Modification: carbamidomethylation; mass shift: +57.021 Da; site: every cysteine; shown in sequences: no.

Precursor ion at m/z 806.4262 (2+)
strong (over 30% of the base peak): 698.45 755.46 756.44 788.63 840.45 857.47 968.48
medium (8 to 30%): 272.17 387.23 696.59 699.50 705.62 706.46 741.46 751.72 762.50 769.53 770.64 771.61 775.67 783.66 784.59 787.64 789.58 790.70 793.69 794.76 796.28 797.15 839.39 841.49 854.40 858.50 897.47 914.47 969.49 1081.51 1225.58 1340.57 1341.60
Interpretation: AMLNTLNVGPTLDPR
Confidence: very strong
PTMs: none | Formula: C69H118N20O22S | Share of listed intensity explained: 68% | Backbone bonds with an ion: 8 of 14 | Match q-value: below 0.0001 | Order not shown by the fragments: A1-M2, L3-T5, P10-L12, P14-R15
What each peak is:
272.17 y(2)
387.23 y(3)
696.59 y(13)-H2O++
698.45 y(6)
699.50 y(6) iso1
705.62 y(13)++
741.46 b(7)-NH3
755.46 y(7)
756.44 y(7) iso1
839.39 b(8)-H2O
840.45 b(8)-NH3
841.49 b(8)-NH3 iso1
854.40 y(8)
857.47 b(8)
858.50 b(8) iso1
897.47 b(9)-NH3
914.47 b(9)
968.48 y(9)
969.49 y(9) iso1
1081.51 y(10)
1225.58 b(12)
1340.57 b(13)
1341.60 b(13) iso1

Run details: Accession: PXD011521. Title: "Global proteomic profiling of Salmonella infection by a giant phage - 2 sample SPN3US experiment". Proteolytic enzyme: trypsin. Acquisition was done on LTQ Orbitrap Velos. Fragments were measured at unit resolution, so match them within 0.5 m/z.